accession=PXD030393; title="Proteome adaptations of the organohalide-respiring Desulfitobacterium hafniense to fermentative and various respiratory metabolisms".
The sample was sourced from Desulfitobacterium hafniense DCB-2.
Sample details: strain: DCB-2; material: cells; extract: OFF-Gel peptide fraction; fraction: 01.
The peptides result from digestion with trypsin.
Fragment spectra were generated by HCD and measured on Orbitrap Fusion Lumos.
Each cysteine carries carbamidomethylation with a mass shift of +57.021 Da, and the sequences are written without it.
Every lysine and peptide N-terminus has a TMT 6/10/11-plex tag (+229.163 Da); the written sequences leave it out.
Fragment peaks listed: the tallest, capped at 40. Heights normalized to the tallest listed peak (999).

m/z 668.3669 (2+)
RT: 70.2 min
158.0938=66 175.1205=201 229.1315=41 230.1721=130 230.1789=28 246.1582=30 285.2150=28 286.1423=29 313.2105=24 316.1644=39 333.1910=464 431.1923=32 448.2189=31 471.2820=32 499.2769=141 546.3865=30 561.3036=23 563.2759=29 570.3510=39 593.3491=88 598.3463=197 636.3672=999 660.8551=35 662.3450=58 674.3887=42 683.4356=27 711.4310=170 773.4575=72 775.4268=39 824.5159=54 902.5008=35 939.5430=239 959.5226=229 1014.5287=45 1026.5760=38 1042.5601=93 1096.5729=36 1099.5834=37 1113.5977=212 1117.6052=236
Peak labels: y1 = 175.12; y2 = 246.16; y3 = 333.19; y4 = 448.22; y5 = 561.30; y6 = 674.39; y7 = 773.46; y8 = 902.50; y9 = 959.52; b3 = 563.28; b4 = 662.35; b5 = 775.43; y1-NH3 = 158.09; y2-NH3 = 229.13; y3-NH3 = 316.16; y4-NH3 = 431.19; b3-CH4SO = 499.28; b4-CH4SO = 598.35; b5-CH4SO = 711.43; b6-CH4SO = 824.52; b7-CH4SO = 939.54; b8-CH4SO = 1026.58; precursor-CH4SO^2+ = 636.37; int(GEV) = 286.14; cleaved tag = 230.17
Ranked matches:
1) M(ox)GEVILDSAR (confident)
Mods: oxidation on M1
Mass error: +9.4 ppm
Matched intensity: 78%
Cleavages seen: 9 of 9
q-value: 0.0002
Source protein: UPF0210 protein Dhaf_1127 (Dhaf_1127, B8FZW3)
Protein positions: 168-177
Species: Desulfitobacterium hafniense
Order not shown by the fragments: none